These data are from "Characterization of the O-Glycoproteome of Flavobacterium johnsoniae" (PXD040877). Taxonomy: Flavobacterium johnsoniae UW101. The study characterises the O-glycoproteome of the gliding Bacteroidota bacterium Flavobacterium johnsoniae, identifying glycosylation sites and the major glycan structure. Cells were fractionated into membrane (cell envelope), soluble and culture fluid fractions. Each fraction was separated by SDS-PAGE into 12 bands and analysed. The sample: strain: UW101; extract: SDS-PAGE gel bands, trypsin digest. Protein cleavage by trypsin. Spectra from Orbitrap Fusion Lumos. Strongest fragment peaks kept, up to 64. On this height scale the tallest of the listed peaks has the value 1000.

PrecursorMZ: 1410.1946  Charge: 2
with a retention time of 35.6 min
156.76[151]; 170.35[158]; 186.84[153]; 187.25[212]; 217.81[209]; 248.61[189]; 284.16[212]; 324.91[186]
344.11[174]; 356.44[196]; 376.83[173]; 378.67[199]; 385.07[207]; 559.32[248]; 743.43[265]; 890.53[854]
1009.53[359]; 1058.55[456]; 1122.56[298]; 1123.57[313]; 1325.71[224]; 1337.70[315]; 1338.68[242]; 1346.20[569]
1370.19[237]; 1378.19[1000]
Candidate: LSTALKEEHNVTM(+15.99)LNPLSSDLSTM(+15.99)R
Posterior probability: 60%
Identified fragments: y10 = 1122.56, b7 = 743.43, b9 = 1009.53, b10 = 1123.57, y5-64 = 559.32, y10-64 = 1058.55, b3-18 = 284.16, prec-64(2+) = 1378.19